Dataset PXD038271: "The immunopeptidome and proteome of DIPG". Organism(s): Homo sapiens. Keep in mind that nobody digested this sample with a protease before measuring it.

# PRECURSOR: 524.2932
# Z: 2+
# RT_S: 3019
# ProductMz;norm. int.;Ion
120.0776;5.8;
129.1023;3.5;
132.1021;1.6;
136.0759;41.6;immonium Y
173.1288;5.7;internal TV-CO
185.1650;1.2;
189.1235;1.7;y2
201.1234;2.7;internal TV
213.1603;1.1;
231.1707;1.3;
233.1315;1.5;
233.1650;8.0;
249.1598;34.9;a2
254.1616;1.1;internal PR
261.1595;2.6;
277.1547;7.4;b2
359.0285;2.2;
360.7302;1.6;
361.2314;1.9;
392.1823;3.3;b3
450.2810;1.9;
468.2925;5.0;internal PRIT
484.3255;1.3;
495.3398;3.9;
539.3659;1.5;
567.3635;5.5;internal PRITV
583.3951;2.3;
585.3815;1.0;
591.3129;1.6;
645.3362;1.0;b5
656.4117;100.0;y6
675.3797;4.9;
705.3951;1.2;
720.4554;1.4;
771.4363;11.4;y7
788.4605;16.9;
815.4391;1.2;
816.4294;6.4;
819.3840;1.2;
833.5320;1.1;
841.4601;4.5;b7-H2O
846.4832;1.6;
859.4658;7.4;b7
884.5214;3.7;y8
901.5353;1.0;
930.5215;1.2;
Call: YLDPRITVA
Estimated confidence: 99%
Other contenders: none close
Calculated monoisotopic mass: 1046.5760 Da; Intensity explained: 74%; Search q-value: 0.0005; Protein: DNA topoisomerase 1 (TOP1, P11387); Protein positions: 723-731; Species: Homo sapiens; Precursor neutral mass: 1046.572 Da